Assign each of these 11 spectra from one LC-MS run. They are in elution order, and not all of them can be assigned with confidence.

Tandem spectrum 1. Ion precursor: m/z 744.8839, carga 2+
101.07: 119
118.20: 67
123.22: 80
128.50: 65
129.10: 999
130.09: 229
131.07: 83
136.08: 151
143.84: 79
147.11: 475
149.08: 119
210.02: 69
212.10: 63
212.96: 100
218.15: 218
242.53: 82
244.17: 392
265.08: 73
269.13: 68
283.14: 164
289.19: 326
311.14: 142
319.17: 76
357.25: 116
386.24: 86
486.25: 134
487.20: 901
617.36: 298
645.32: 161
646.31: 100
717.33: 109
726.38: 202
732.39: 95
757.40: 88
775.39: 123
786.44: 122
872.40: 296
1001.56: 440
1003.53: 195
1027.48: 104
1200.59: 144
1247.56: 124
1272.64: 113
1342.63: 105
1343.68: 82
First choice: KLEDDRN[Deamidated]SLQAAK
Est. probability: 80%
Next best: KLEDDR[Deamidated]NSLQAAK (confidence 10%)
The site of the modification is ambiguous.
Source protein: Transport and Golgi organization protein 1 homolog (MIA3, Q5JRA6)
Labelled peaks (top candidate):
ion	m/z
y1	147.11
y2	218.15
y3	289.19
y6	617.36
y7	732.39
b4	486.25
b7	872.40
b10	1200.59
y1-H2O	129.10
y1-NH3	130.09
immonium Q	101.07

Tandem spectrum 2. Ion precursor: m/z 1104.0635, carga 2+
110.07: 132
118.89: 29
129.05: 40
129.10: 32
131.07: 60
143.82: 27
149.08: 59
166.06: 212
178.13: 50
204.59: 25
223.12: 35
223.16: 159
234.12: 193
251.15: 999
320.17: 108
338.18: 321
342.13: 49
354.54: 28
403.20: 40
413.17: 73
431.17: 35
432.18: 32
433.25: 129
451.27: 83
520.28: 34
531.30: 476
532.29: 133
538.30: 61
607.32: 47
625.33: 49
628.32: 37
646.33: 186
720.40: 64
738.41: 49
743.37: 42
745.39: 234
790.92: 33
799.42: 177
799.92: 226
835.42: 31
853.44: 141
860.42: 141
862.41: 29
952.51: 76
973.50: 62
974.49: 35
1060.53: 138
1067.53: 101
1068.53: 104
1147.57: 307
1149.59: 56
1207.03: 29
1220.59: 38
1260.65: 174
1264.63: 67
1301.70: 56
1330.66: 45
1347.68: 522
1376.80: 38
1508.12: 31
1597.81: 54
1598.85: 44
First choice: LHLSSPDNFRYLNRGC[Carbamidomethyl]TR via the M+1 peak
Est. probability: 60%
Next best: none of these (confidence 40%)
Labelled peaks:
ion	m/z
b2	251.15
b4	451.27
b5	538.30
b11	1330.66
b4-H2O	433.25
b5-H2O	520.28
b10-H2O	1149.59
a2	223.16
int HLS-H2O	320.17
int HLS	338.18
immonium H	110.07

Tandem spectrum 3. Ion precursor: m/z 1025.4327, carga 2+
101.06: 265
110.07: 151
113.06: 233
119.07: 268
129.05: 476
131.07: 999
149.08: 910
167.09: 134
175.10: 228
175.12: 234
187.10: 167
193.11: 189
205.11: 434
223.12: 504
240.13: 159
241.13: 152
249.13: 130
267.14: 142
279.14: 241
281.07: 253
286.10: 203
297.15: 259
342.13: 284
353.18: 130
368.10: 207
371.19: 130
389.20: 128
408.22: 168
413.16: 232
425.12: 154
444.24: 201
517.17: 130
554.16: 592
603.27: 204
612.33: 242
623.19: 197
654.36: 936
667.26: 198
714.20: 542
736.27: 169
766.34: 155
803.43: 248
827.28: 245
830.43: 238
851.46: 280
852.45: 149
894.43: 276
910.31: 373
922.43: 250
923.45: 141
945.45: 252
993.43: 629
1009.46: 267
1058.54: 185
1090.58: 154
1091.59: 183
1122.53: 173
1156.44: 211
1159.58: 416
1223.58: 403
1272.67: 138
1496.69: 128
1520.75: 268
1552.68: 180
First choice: C[Pyro-carbamidomethyl]HSGEC[Carbamidomethyl]ITLDKVC[Carbamidomethyl]NM[Oxidation]AR
Est. probability: 75%
Next best: none of these (confidence 25%)
Labelled peaks:
ion	m/z
y1	175.12
y5	667.26
y6	766.34
y7	894.43
y8	1009.46
y9	1122.53
y10	1223.58
y12	1496.69
b2	281.07
b3	368.10
b4	425.12
b5	554.16
b6	714.20
b7	827.28
b10	1156.44
y5-CH4SO	603.27
y8-CH4SO	945.45
y9-CH4SO	1058.54
y10-CH4SO	1159.58
y11-CH4SO	1272.67
b8-H2O	910.31
precursor-CH4SO++	993.43
immonium H	110.07

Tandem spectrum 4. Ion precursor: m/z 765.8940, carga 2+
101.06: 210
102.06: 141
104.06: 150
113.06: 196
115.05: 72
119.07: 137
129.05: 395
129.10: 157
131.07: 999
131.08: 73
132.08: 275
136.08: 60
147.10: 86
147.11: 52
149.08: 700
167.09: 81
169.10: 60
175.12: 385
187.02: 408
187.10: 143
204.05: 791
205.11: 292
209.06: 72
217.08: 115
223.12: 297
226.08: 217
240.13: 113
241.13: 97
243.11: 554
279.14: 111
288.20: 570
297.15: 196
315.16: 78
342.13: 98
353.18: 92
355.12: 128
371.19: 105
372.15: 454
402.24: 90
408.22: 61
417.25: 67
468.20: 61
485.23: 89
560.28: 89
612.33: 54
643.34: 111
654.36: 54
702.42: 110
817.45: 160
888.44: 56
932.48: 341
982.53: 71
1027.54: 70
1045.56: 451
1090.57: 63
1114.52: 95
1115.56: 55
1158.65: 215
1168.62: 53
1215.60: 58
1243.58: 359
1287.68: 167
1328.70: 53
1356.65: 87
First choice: NQEILDDTAKNLR via the M+1 peak
Est. probability: 90%
Next best: -
Chemical formula: C63H108N20O24; Bonds covered: 9 of 12; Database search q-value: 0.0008; Source protein: Transport and Golgi organization protein 1 homolog (MIA3, Q5JRA6); Order not shown by the fragments: N1-Q2, T8-K10
Labelled peaks:
ion	m/z
y1	175.12
y2	288.20
y3	402.24
y6	702.42
y7	817.45
y8	932.48
y9	1045.56
y10	1158.65
y11	1287.68
b2	243.11
b3	372.15
b4	485.23
y9-H2O	1027.54
b2-NH3	226.08
b3-NH3	355.12
b4-NH3	468.20
int QEI-H2O	353.18
int QEI	371.19
immonium E	102.06

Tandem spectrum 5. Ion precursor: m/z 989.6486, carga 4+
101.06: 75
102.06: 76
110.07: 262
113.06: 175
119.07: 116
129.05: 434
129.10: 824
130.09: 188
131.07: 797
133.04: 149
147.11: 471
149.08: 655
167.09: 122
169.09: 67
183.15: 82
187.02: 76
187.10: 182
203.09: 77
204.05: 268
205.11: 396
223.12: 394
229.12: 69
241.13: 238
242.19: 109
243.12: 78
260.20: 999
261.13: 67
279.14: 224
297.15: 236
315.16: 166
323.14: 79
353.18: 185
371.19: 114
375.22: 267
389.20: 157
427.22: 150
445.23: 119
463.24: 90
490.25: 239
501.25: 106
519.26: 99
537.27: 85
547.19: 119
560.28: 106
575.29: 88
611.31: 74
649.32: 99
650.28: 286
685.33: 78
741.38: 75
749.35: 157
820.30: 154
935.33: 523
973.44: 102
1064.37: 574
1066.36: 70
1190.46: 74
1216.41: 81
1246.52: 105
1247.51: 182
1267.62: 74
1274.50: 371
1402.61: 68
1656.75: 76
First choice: DC[Carbamidomethyl]RDWSDEPIKEC[Carbamidomethyl]GTNEC[Carbamidomethyl]LDNNGGC[Carbamidomethyl]SHVC[Carbamidomethyl]N[Deamidated]DLK
Est. probability: 90%
Next best: -
Chemical formula: C155H239N49O63S5; Mass error: +1.1 ppm; Bonds covered: 14 of 32; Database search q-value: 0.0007; Source protein: Low-density lipoprotein receptor (LDLR, P01130); Order not shown by the fragments: D1-D4, W5-S6, P9-I10, E12-N22, G23-C25, S26-H27
Labelled peaks:
ion	m/z
y1	147.11
y2	260.20
y3	375.22
y4	490.25
y5	650.28
y6	749.35
y8	973.44
y11	1247.51
b4	547.19
b6	820.30
b7	935.33
b8	1064.37
b10	1274.50
b11	1402.61
y1-H2O	129.10
y1-NH3	130.09
y2-H2O	242.19
int PIKEC[Carbamidomethyl]G	685.33
immonium E	102.06
immonium H	110.07
immonium C(cam)	133.04

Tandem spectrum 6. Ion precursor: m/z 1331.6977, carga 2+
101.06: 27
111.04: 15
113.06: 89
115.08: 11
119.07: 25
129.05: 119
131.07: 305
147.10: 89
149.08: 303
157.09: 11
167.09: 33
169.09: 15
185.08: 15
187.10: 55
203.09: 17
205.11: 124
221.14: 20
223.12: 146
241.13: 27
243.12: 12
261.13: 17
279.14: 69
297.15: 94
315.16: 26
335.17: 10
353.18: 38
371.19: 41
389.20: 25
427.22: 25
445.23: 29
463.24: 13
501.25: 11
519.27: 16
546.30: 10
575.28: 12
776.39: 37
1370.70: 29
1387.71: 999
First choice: SEYTSLIPNLRNVVALDTEVASNR via the M+1 peak
Est. probability: 30%
Next best: none of these (confidence 70%)
Labelled peaks:
ion	m/z
y5	546.30
y7	776.39
y13	1387.71
b12-H2O	1370.70

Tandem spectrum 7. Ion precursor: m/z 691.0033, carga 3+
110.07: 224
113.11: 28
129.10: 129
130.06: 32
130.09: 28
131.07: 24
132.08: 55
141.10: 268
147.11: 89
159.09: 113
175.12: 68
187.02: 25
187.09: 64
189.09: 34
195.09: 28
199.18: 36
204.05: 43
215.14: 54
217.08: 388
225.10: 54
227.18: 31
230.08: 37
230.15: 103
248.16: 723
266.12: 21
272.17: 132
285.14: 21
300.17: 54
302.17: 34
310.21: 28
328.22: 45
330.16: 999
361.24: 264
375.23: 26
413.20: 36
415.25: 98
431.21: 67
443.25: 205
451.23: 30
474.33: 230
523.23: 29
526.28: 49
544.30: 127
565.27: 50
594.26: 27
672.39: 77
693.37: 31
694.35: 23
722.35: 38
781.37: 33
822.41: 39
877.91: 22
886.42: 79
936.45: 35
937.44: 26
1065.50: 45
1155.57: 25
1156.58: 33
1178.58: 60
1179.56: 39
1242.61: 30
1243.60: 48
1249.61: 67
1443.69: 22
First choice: LWN[Deamidated]NVGHALENEKNFER
Est. probability: 60%
Next best: LWNN[Deamidated]VGHALENEKNFER (confidence 35%)
The site of the modification is ambiguous.
Source protein: Protein O-mannosyl-transferase TMTC3 (TMTC3, Q6ZXV5)
Labelled peaks (top candidate):
ion	m/z
y1	175.12
y3	451.23
y4	565.27
y5	693.37
y6	822.41
y7	936.45
y8	1065.50
y9	1178.58
y12	1443.69
y12++	722.35
y15++	886.42
b2	300.17
y15-NH3++	877.91
a2	272.17
immonium H	110.07
immonium W	159.09

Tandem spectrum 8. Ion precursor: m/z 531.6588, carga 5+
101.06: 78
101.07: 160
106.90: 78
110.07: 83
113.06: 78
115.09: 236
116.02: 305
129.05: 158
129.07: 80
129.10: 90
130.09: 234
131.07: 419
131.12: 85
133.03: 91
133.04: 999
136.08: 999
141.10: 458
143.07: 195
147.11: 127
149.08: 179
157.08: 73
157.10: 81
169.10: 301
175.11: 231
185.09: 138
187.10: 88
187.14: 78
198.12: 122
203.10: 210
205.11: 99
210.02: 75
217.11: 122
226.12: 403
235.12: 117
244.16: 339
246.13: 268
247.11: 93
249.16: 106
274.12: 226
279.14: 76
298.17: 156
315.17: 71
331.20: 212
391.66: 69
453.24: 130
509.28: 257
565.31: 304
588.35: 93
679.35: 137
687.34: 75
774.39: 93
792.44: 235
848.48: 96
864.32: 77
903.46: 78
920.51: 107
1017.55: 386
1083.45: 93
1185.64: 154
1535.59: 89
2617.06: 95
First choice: TTLSN[Deamidated]GGC[Carbamidomethyl]QYLC[Carbamidomethyl]LPAPQINPHSPK
Est. probability: 85%
Next best: none of these (confidence 15%)
Chemical formula: C114H180N32O37S2; Mass error: -2.0 ppm; Bonds covered: 10 of 23; Source protein: Low-density lipoprotein receptor (LDLR, P01130); Order not shown by the fragments: L3-Y10, L11-L13, P14-A15, P16-Q17, P20-H21
Labelled peaks:
ion	m/z
y1	147.11
y2	244.16
y3	331.20
y5	565.31
y6	679.35
y7	792.44
y9	1017.55
y9++	509.28
y11	1185.64
b2	203.10
b10	1083.45
y1-H2O	129.10
y1-NH3	130.09
y3-H2O++	157.10
y4-NH3++	226.12
y8-NH3	903.46
b2-H2O	185.09
b3-H2O	298.17
a2	175.11
int PA-CO	141.10
int PA	169.10
int PH	235.12
int LC[Carbamidomethyl]-CO	246.13
int LC[Carbamidomethyl]	274.12
immonium Q	101.07
immonium H	110.07
immonium C(cam)	133.04
immonium Y	136.08

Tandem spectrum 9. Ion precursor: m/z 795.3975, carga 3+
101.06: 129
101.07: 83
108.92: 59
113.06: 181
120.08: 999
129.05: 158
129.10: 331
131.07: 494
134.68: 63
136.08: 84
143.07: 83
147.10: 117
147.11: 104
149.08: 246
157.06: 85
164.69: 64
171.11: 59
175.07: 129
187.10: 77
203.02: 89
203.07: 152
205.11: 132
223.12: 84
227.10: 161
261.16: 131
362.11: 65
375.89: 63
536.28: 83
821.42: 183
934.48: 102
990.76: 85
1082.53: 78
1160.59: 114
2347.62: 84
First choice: SDFSDSIKIQTPELGEVFQNK via the M+2 peak
Est. probability: 80%
Next best: SDFSDSIKIQ[Deamidated]TPELGEVFQNK via the M+1 peak (confidence 10%)
A deamidated peptide is hard to tell from a heavier isotope of the unmodified one.
Source protein: Transport and Golgi organization protein 1 homolog (MIA3, Q5JRA6)
Labelled peaks (top candidate):
ion	m/z
y1	147.11
y2	261.16
y4	536.28
y7	821.42
y10	1160.59
b2	203.07
y1-H2O	129.10
a2	175.07
immonium Q	101.07
immonium F	120.08

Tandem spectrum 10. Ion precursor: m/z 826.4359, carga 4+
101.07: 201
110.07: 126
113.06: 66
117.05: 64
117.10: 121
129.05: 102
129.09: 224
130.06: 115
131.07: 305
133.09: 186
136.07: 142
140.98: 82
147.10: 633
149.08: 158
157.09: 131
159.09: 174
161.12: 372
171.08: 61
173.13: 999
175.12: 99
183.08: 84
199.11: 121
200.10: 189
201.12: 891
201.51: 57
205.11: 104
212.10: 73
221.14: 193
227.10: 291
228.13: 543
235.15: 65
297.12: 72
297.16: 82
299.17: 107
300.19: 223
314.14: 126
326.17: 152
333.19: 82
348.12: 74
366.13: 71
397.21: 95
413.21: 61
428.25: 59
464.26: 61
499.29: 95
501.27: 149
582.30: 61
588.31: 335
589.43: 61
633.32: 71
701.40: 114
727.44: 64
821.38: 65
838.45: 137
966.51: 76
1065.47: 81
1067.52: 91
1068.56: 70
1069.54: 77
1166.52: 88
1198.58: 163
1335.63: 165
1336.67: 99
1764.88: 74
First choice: QIRSLVQANPEVAMDSIIHMTQHISPTQR via the M+2 peak
Est. probability: 85%
Next best: none of these (confidence 15%)
Chemical formula: C140H234N44O44S2; Bonds covered: 8 of 28; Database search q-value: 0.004; Source protein: Acetyl-CoA carboxylase 1 (ACACA, Q13085); Order not shown by the fragments: Q1-I18, M20-T21, P26-Q28
Labelled peaks:
ion	m/z
y1	175.12
y4	501.27
y5	588.31
y6	701.40
y7	838.45
y8	966.51
y10	1198.58
y11	1335.63
a1	101.07
immonium H	110.07

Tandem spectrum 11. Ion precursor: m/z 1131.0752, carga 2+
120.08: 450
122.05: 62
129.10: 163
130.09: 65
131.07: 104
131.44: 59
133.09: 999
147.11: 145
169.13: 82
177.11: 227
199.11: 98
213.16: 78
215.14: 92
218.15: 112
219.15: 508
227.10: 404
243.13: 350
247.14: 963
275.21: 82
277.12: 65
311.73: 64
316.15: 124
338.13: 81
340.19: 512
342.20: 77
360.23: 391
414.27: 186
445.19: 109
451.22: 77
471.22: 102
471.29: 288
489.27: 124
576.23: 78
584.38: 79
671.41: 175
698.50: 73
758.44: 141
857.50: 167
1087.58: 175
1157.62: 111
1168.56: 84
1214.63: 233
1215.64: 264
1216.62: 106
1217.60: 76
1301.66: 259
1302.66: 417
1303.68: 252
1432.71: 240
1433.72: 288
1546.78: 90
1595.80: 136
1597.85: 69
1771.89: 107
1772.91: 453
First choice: FVLEPELMSGANDVSSLGPVAK via the M+1 peak
Est. probability: 55%
Next best: FVLEPELMSGAN[Deamidated]DVSSLGPVAK (confidence 30%); none of these (confidence 15%)
A deamidated peptide is hard to tell from a heavier isotope of the unmodified one.
Source protein: UDP-glucose:glycoprotein glucosyltransferase 2 (UGGT2, Q9NYU1)
Labelled peaks (top candidate):
ion	m/z
y1	147.11
y2	218.15
y4	414.27
y5	471.29
y6	584.38
y7	671.41
y8	758.44
y9	857.50
y12	1157.62
y13	1214.63
y14	1301.66
y15	1432.71
y18	1771.89
b2	247.14
b3	360.23
b4	489.27
y1-H2O	129.10
y1-NH3	130.09
a2	219.15
int EP-CO	199.11
int VL	213.16
int LE-CO	215.14
int EP	227.10
int LE	243.13
int LEP	340.19
int VLE	342.20
int PELM	471.22
immonium F	120.08
y14 M+1	1302.66
y15 M+1	1433.72

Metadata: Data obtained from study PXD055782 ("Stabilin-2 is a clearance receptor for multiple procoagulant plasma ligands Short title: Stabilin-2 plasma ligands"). Sample origin: Homo sapiens. Recorded for this sample: material: cultured cells incubated with human plasma; treatment: human plasma and biotin (TurboID proximity labeling); extract: streptavidin pull-down of biotinylated proteins. The peptides result from digestion with trypsin. Instrument = Q Exactive; fragmentation = HCD.